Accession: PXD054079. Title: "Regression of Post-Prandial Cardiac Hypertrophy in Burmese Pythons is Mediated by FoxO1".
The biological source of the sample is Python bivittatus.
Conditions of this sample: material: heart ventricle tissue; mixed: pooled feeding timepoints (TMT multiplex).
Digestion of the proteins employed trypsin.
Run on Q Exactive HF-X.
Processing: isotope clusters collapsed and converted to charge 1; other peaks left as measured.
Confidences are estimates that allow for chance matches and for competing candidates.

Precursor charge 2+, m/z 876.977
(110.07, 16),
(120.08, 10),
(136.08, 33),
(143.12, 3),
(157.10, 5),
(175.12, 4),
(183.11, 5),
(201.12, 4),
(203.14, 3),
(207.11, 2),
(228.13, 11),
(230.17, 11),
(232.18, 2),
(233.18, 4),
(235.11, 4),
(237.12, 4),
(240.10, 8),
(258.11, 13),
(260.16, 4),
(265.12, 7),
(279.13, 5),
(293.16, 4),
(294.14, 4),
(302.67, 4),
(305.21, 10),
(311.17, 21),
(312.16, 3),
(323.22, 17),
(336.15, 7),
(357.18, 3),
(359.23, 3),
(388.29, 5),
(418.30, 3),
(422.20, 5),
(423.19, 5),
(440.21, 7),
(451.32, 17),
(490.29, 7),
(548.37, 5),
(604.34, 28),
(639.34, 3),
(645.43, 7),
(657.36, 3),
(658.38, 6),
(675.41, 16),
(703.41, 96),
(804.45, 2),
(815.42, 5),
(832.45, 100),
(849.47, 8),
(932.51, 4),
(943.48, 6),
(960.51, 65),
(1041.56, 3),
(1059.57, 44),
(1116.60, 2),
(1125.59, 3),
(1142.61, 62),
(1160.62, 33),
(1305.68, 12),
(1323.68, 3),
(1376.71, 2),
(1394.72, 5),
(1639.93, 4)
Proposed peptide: [+304.2071]-GQNVEQVTYAVGAL, 0.99
Explained intensity: 77%
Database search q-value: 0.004
Source protein: Myosin heavy chain, cardiac muscle isoform isoform X3 (LOC103050634, A0A9F2QWV4)
Residues: 503-516
Taxon: Python bivittatus
Explained peaks:
(110.07, 16) <unknown>,
(120.08, 10) <unknown>,
(136.08, 33) <Imm-Y>,
(143.12, 3) <unknown>,
(157.10, 5) <int(VG)>,
(175.12, 4) <unknown>,
(183.11, 5) <int(VT-H2O)>,
(201.12, 4) <int(VT)>,
(203.14, 3) <y2>,
(207.11, 2) <int(YA-CO)>,
(228.13, 11) <int(QV)>,
(230.17, 11) <unknown>,
(232.18, 2) <unknown>,
(233.18, 4) <unknown>,
(235.11, 4) <int(YA)>,
(237.12, 4) <int(TY-CO)>,
(240.10, 8) <int(EQ-H2O)>,
(258.11, 13) <int(EQ)>,
(260.16, 4) <y3>,
(265.12, 7) <int(TY)>,
(279.13, 5) <unknown>,
(293.16, 4) <unknown>,
(294.14, 4) <unknown>,
(302.67, 4) <unknown>,
(305.21, 10) <whole tag>,
(311.17, 21) <unknown>,
(312.16, 3) <unknown>,
(323.22, 17) <unknown>,
(336.15, 7) <int(TYA)>,
(357.18, 3) <int(VEQ)>,
(359.23, 3) <y4>,
(388.29, 5) <unknown>,
(418.30, 3) <unknown>,
(422.20, 5) <unknown>,
(423.19, 5) <unknown>,
(440.21, 7) <unknown>,
(451.32, 17) <unknown>,
(490.29, 7) <b2>,
(548.37, 5) <unknown>,
(604.34, 28) <b3>,
(639.34, 3) <unknown>,
(645.43, 7) <unknown>,
(657.36, 3) <unknown>,
(658.38, 6) <unknown>,
(675.41, 16) <a4>,
(703.41, 96) <b4>,
(804.45, 2) <a5>,
(815.42, 5) <b5-NH3>,
(832.45, 100) <b5>,
(849.47, 8) <unknown>,
(932.51, 4) <a6>,
(943.48, 6) <b6-NH3>,
(960.51, 65) <b6>,
(1041.56, 3) <b7-H2O>,
(1059.57, 44) <b7>,
(1116.60, 2) <unknown>,
(1125.59, 3) <unknown>,
(1142.61, 62) <b8-H2O>,
(1160.62, 33) <b8>,
(1305.68, 12) <b9-H2O>,
(1323.68, 3) <b9>,
(1376.71, 2) <b10-H2O>,
(1394.72, 5) <b10>,
(1639.93, 4) <unknown>